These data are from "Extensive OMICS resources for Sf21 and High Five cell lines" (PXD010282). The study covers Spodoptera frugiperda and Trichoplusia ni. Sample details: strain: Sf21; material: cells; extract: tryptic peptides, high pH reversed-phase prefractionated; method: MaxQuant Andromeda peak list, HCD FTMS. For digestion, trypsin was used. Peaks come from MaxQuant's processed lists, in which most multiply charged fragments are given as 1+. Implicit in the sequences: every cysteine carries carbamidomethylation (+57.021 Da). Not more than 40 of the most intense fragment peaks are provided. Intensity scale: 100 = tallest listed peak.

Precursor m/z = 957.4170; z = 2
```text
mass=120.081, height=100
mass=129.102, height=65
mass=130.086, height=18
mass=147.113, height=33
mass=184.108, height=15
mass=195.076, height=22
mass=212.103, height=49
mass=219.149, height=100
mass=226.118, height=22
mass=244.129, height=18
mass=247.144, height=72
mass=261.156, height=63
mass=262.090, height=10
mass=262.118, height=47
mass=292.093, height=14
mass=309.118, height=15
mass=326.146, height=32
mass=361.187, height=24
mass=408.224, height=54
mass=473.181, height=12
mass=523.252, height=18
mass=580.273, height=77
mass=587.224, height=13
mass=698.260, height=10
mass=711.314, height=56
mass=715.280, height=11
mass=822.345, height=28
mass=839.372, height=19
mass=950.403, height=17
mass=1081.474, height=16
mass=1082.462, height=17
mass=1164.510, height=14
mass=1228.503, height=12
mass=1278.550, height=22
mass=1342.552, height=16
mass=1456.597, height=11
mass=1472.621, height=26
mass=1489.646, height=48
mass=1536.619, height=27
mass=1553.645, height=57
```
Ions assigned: 147.113: y1 +K; 261.156: y2 +N; 408.224: y3 +F; 523.252: y4 +D; 580.273: y5 +G; 711.314: y6 +M; 839.372: y7 +Q; 1081.474: y9 +NQ; 1228.503: y10 +M[Oxidation]; 1342.552: y11 +N; 1456.597: y12 +N; 1553.645: y13 +P; 247.144: b2 +VF; 361.187: b3 +N; 129.102: y1-H2O; 130.086: y1-NH3; 244.129: y2-NH3; 822.345: y7-NH3; 950.403: y8-NH3; 1164.510: y10-CH4SO; 1278.550: y11-CH4SO; 1489.646: y13-CH4SO; 1536.619: y13-NH3; 219.149: a2; 184.108: int NP-CO; 212.103: int NP; 262.118: int FN; 326.146: int NPN; 473.181: int PNNM[Oxidation]; 587.224: int PNNM[Oxidation]N; 715.280: int PNNM[Oxidation]NQ; 120.081: imm F
Possible sequences: {"VFNPNNM[Oxidation]NQQMGDFNK": 0.99}
Modified residues: oxidation on M7
Elemental formula: C80H120N24O27S2
Theoretical neutral mass: 1912.8196 Da
Precursor mass error: -0.1 ppm
Backbone bonds with an ion: 13 of 15
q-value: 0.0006
Source protein: RNA helicase (LOC118273842, A0A9R0ENI8)
Taxon: Spodoptera frugiperda
Residues the ladder does not order: V1-F2, N8-Q9